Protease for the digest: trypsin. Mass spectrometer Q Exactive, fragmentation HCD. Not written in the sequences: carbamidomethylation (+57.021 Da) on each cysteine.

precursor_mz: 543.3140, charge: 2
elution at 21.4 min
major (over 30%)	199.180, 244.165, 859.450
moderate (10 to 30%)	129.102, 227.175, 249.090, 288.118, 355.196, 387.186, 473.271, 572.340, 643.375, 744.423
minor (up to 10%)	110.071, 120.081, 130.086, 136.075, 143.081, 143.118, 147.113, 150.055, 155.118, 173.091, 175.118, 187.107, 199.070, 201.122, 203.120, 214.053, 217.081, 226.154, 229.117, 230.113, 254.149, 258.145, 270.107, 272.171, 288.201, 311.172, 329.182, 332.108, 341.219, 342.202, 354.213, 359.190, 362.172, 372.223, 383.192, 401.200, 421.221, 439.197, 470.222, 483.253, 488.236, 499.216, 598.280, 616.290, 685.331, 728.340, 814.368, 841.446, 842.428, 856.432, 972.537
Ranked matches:
- IIDTAVTQPK, probability 99%
PTMs: none
Chemical formula: C48H84N12O16
Calculated mass: 1084.6128 Da
Precursor mass error: +0.6 ppm
Intensity explained: 75%
Bonds covered: 9 of 9
Residues the ladder does not order: none
Explained peaks: y(1) (147.113) | y(2) (244.165) | y(3) (372.223) | y(4) (473.271) | y(5) (572.340) | y(6) (643.375) | y(7) (744.423) | y(8) (859.450) | y(9) (972.537) | b(2) (227.175) | b(3) (342.202) | y(1)-H2O (129.102) | y(1)-NH3 (130.086) | y(2)-H2O (226.154) | y(3)-H2O (354.213) | y(3)-NH3 (355.196) | y(8)-H2O (841.446) | y(8)-NH3 (842.428) | y(8)-H2O++ (421.221) | a(2) (199.180) | internal TA (173.091) | internal DT-H2O (199.070) | internal VT (201.122) | internal DT (217.081) | internal ID (229.117) | internal TQ (230.113) | internal DTA-H2O (270.107) | internal DTA (288.118) | internal VTQ-H2O (311.172) | internal VTQ (329.182) | internal DTAV (387.186) | internal IDTA (401.200)